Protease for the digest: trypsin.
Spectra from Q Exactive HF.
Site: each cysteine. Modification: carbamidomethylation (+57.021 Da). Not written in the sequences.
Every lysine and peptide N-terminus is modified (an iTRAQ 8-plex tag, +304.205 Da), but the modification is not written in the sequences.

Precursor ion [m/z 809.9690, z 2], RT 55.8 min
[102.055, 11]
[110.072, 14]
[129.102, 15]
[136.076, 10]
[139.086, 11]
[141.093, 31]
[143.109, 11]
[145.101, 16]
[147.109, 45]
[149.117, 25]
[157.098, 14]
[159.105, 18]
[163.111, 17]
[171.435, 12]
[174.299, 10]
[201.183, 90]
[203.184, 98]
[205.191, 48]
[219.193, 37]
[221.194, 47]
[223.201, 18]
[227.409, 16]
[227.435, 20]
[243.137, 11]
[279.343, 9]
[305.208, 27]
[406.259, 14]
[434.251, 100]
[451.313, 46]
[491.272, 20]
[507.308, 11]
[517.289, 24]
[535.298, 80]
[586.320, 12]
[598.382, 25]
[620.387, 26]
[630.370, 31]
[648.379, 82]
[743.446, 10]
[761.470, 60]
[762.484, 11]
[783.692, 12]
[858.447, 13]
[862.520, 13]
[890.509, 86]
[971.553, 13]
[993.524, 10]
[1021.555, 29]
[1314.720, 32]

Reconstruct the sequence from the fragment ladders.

The uncharged mass of the precursor at m/z 809.9690 (2+) is 1617.923 Da.

The y series goes from the C-terminus, and its starting value is water plus a proton (19.018):
y1 451.313: +432.295 = K(+304.21)
y2 598.382: +147.069 = F
y4 858.447: +260.065 = perhaps E + M (order unknown)
Step from the last y ion to MH+: 760.48 = unidentified residues

b series, read from the N-terminus, starting from a proton (1.007):
b1 434.251: +433.244 = E with the terminal +304.21
b2 535.298: +101.047 = T
b3 648.379: +113.081 = L/I
b4 761.470: +113.091 = L/I
b5 890.509: +129.039 = E
b6 1021.555: +131.046 = M
Spacing between the final b ion and MH+ minus water: 579.37 = perhaps F + K(+304.21) (order unknown)

Matched peptide: ETLLEMFK. Calculated mass: 1617.926 Da. Telling L from I takes more than these masses.

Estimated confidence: 99%
Peak assignments:
  102.055 E immonium
  305.208 tag ion
  406.259 a1
  434.251 b1
  451.313 y1
  507.308 a2
  517.289 b2-18
  535.298 b2
  598.382 y2
  620.387 a3
  630.370 b3-18
  648.379 b3
  743.446 b4-18
  761.470 b4
  858.447 y4
  890.509 b5
  971.553 y5
  1021.555 b6